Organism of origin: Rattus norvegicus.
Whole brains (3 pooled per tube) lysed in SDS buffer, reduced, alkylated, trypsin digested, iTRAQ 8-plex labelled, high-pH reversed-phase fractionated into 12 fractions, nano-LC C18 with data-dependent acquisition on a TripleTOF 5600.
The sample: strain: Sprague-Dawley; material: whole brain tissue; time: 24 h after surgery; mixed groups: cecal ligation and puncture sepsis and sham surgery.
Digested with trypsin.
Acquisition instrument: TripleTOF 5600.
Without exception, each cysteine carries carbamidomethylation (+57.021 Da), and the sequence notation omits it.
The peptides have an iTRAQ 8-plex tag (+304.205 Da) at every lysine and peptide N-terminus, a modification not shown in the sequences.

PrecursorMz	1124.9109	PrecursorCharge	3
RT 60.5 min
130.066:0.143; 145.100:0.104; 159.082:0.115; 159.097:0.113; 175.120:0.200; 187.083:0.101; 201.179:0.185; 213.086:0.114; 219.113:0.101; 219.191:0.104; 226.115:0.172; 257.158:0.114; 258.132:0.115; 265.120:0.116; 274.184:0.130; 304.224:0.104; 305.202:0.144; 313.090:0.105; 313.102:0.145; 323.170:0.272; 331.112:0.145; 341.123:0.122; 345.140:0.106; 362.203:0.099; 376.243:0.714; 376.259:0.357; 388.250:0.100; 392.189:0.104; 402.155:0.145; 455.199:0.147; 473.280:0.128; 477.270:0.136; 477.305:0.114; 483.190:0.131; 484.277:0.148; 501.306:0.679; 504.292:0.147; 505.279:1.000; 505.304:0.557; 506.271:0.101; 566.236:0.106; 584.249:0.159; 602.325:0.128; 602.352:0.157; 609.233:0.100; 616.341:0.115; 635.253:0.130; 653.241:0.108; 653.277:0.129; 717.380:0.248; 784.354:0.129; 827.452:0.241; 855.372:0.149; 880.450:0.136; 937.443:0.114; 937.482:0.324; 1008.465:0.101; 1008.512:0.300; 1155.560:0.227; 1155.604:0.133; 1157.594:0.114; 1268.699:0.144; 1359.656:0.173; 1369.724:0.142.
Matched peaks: 175.120 -> y(1), 274.184 -> y(2), 501.306 -> y(4), 616.341 -> y(5), 717.380 -> y(6), 880.450 -> y(7), 937.482 -> y(8), 1008.512 -> y(9), 1155.560 -> y(10), 1369.724 -> y(12), 376.243 -> b(1), 602.352 -> b(3), 827.452 -> b(5), 257.158 -> y(2)-NH3, 477.305 -> a(2), 323.170 -> internal PPQ, 584.249 -> internal PPQCT
Peptide: AEPPQCTSLAWSADGQTLFAGYTDNLVR [90%]
Precursor error: +21.0 ppm
Share of listed intensity explained: 37%
Cleavages seen: 13 of 27